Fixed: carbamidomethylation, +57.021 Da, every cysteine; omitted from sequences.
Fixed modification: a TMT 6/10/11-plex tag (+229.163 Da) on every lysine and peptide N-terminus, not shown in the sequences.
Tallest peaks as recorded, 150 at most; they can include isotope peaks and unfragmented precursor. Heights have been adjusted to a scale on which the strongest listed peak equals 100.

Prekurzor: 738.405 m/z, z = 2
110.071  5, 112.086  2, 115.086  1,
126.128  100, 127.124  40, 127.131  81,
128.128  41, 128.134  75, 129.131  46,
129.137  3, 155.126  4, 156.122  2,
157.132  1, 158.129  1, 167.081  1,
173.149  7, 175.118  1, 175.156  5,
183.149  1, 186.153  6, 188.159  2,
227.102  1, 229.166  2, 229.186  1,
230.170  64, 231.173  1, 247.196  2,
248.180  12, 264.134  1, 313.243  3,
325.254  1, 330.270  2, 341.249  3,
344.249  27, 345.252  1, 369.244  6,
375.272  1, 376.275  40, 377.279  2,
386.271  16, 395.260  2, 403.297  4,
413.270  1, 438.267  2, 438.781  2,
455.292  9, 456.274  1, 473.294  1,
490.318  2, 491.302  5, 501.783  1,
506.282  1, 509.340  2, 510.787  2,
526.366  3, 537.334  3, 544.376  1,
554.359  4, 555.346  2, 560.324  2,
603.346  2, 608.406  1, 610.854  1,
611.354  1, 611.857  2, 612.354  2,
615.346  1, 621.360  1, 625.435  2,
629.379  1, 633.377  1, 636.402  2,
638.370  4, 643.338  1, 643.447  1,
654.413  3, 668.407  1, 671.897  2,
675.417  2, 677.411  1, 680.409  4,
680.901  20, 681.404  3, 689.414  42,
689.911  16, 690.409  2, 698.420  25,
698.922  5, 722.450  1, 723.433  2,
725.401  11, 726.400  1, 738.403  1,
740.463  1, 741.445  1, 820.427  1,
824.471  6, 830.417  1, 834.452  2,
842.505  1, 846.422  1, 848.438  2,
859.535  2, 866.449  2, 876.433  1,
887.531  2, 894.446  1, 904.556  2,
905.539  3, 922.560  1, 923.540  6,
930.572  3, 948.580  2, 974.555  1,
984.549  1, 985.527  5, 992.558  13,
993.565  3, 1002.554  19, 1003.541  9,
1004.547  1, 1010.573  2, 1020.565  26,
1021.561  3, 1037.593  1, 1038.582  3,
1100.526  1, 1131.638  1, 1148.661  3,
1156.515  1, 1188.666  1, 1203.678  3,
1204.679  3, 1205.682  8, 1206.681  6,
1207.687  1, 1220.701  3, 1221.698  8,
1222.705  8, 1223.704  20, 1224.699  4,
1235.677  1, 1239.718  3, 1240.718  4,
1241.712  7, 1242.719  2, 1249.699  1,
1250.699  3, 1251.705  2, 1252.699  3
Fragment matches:
| m/z | ion |
|---|---|
| 112.086 | imm. R-NH3 |
| 126.128 | reporter ion |
| 127.124 | reporter ion |
| 127.131 | reporter ion |
| 128.128 | reporter ion |
| 128.134 | reporter ion |
| 129.131 | reporter ion |
| 129.137 | reporter ion |
| 230.170 | cleaved tag |
| 231.173 | cleaved tag isotope |
| 376.275 | y1 |
| 377.279 | y1 isotope |
| 386.271 | b1 |
| 455.292 | b2-H3PO4 |
| 473.294 | y2-H2O |
| 491.302 | y2 |
| 501.783 | b7-H3PO4++ |
| 554.359 | b3-H3PO4 |
| 638.370 | y3 |
| 689.414 | precursor-H3PO4++ |
| 689.911 | precursor-H3PO4++ isotope |
| 690.409 | precursor-H3PO4++ 2nd isotope |
| 725.401 | y4 |
| 726.400 | y4 isotope |
| 738.403 | precursor++ |
| 740.463 | b5-H3PO4 |
| 820.427 | b5-H2O |
| 824.471 | y5 |
| 887.531 | b6-H3PO4 |
| 923.540 | y6 |
| 992.558 | y7-H3PO4 |
| 993.565 | y7-H3PO4 isotope |
| 1002.554 | b7-H3PO4 |
| 1100.526 | b7 |
Ranked matches: {"RS(ph)VVSFDK": "very high"}
Monoisotopic mass: 1474.7951 Da; Protein match: Scaffold attachment factor B1 (SAFB, Q15424); Position in protein: 600-607; Order not shown by the fragments: none

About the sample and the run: Organism: Homo sapiens. Peptides were produced with trypsin as the protease. Data were collected on Q Exactive.